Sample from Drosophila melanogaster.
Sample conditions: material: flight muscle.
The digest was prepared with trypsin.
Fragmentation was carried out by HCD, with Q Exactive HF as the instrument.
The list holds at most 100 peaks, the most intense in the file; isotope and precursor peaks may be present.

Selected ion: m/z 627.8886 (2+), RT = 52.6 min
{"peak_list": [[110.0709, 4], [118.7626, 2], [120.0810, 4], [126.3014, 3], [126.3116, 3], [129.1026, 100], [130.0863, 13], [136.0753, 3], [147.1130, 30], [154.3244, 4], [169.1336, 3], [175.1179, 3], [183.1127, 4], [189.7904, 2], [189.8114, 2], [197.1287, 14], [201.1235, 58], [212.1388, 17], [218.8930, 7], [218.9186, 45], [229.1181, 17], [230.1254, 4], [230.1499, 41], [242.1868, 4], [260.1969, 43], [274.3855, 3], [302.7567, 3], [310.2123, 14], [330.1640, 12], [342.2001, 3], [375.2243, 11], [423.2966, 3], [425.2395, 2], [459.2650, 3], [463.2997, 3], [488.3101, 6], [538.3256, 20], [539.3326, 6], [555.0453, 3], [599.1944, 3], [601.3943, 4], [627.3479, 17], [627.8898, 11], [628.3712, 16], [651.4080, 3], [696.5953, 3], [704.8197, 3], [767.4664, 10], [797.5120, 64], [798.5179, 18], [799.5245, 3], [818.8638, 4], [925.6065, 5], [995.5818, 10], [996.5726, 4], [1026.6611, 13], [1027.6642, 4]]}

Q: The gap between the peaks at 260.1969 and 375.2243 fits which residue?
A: That is a gap of 115.0274, so it matches aspartate (D) (residue mass 115.0269).

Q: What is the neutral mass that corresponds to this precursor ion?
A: Neutral mass: 1253.763 Da; formula: (m/z − 1.00728) × 2.

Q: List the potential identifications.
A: DITKPVIIDLK [very high, 99%]

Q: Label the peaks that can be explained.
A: 147.1130 y1 +K, 260.1969 y2 +L, 375.2243 y3 +D, 488.3101 y4 +I, 601.3943 y5 +I, 797.5120 y7 +PV, 925.6065 y8 +K, 1026.6611 y9 +T, 229.1181 b2 +DI, 330.1640 b3 +T, 767.4664 b7, 995.5818 b9 +ID, 129.1026 y1-H2O, 130.0863 y1-NH3, 242.1868 y2-H2O, 201.1235 a2, 627.8898 p(2+), 169.1336 int. PV-CO, 197.1287 int. PV, 212.1388 int. TK-H2O, 230.1499 int. TK, 310.2123 int. PVI, 342.2001 int. IID, 423.2966 int. PVII, 538.3256 int. PVIID, 651.4080 int. PVIIDL, 539.3326 int. PVIID M+1, 798.5179 y7 M+1, 799.5245 y7 M+2, 1027.6642 y9 M+1

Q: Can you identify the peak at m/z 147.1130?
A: m/z 147.1130 is labelled y1, which refers to the last residue (K), charge 1+.

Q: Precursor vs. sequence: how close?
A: The theoretical value, m/z 627.8870, yields a relative error of +2.5 ppm.

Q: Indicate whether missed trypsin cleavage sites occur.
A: None.

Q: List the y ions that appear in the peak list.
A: y1, y2, y3, y4, y5, y7, y8 and y9.